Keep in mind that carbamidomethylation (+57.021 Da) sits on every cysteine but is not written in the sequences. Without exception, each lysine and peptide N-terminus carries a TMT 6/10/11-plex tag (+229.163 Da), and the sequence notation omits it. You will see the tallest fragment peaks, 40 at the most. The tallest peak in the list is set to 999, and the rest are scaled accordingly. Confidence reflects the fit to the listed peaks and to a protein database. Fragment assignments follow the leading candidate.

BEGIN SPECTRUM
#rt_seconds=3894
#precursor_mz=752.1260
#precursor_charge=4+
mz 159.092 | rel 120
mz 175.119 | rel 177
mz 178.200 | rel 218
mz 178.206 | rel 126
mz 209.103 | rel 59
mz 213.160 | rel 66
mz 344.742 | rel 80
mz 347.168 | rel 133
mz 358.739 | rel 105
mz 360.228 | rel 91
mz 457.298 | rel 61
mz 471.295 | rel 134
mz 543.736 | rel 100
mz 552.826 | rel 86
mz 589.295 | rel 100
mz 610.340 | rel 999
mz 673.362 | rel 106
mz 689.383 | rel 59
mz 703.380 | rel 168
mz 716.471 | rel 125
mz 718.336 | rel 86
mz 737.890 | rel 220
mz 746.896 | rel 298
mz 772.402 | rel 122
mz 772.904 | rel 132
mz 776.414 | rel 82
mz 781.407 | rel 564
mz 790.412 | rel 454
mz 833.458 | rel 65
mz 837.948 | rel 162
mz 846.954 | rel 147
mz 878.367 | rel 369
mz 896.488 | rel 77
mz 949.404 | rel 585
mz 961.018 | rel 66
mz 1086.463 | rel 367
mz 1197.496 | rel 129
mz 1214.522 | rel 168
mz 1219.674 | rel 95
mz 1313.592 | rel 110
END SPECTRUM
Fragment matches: 175.119 -> y1 +R, 347.168 -> y3 +GD, 589.295 -> y5 +LE, 718.336 -> y6 +E, 878.367 -> y7 +C, 949.404 -> y8 +A, 1086.463 -> y9 +H, 543.736 -> y9²⁺, 1214.522 -> y10 +Q, 1313.592 -> y11 +V, 716.471 -> b2 +KE, 358.739 -> b2²⁺, 471.295 -> b5²⁺ +PGA, 552.826 -> b6²⁺ +Y, 1219.674 -> b7 +D, 610.340 -> b7²⁺, 703.380 -> b8²⁺ +W, 746.896 -> b9²⁺ +S, 790.412 -> b10²⁺ +S, 846.954 -> b11²⁺ +I, 896.488 -> b12²⁺ +V, 1197.496 -> y10-NH3, 737.890 -> b9-H2O²⁺, 781.407 -> b10-H2O²⁺, 837.948 -> b11-H2O²⁺, 209.103 -> internal HA, 213.160 -> internal IV, 159.092 -> imm W
Sequences that fit:
#1 KEPGAYDWSSIVQHACELEGDR | secure
Modifications: only the fixed ones; Elemental formula: C125[13C]8H203N33[15N]2O42S; Theoretical neutral mass: 3004.4755 Da; Error: -0.2 ppm; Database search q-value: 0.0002; From protein: Indolethylamine N-methyltransferase (Inmt, P40936); Species: Mus musculus

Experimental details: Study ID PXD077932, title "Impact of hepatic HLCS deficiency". This sample is of Mus musculus origin. Protease for the digest: trypsin. Instrument: Orbitrap Fusion Lumos; fragmentation: HCD.